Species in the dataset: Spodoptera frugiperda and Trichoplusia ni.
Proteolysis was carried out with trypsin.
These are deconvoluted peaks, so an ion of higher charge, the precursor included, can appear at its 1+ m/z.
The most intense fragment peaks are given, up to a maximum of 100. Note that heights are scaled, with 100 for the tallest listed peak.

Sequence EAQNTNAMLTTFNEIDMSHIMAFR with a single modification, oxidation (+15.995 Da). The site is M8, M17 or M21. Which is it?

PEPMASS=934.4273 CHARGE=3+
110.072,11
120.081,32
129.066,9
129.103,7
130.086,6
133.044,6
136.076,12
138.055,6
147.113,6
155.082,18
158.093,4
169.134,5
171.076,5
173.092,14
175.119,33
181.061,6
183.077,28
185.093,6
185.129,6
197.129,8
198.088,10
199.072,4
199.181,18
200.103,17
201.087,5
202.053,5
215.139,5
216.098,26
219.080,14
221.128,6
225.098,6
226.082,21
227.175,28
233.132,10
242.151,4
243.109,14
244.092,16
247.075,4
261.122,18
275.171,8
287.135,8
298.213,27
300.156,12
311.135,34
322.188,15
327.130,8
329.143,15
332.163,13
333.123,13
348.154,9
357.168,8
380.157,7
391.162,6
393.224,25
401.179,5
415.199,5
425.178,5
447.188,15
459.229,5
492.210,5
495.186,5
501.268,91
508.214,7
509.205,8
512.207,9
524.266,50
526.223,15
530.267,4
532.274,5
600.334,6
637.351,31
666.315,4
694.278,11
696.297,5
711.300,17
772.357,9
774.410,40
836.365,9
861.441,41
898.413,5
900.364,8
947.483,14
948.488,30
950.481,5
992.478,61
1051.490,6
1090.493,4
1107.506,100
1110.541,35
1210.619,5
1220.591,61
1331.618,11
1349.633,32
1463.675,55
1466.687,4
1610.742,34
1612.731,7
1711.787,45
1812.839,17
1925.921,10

So it is M8: EAQNTNAM(+15.99)LTTFNEIDMSHIMAFR. When tested against y_8 at 992.478, y_9 at 1107.506 and y_10 at 1220.591, the placement at M8 holds and the placement at M17 does not. With the modification on M8 there is a fit to y_8 at 992.478, y_9 at 1107.506 and y_10 at 1220.591; with it on M21 there is not.

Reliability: secure, 99%
Peak assignments: H immonium = 110.072 | F immonium = 120.081 | y_1-17 = 158.093 | a_2 = 173.092 | y_1 = 175.119 | b_2-18 = 183.077 | int. LT-18 = 197.129 | int. NT-18 = 198.088 | int. AQ = 200.103 | b_2 = 201.087 | int. LT = 215.139 | int. NT = 216.098 | int. AM(+15.99) = 219.080 | int. SH = 225.098 | int. NE-18 = 226.082 | int. QN = 243.109 | int. NE = 244.092 | int. DM = 247.075 | int. TNA = 287.135 | b_3-18 = 311.135 | y_2 = 322.188 | b_3 = 329.143 | int. AM(+15.99)L = 332.163 | int. NAM(+15.99) = 333.123 | int. FNE = 391.162 | y_3 = 393.224 | int. NTNA = 401.179 | b_4-18 = 425.178 | int. IDMS = 447.188 | int. TFNE = 492.210 | y_4 = 524.266 | b_5-18 = 526.223 | y_5 = 637.351 | y_11-18^2 = 666.315 | b_7-18 = 711.300 | y_6 = 774.410 | y_7 = 861.441 | y_15-17^2 = 898.413 | y_8 = 992.478 | b_10 = 1090.493 | y_9 = 1107.506 | y_10 = 1220.591 | y_11-18 = 1331.618 | y_11 = 1349.633 | y_12 = 1463.675 | y_13 = 1610.742 | y_14 = 1711.787 | y_15 = 1812.839 | y_16 = 1925.921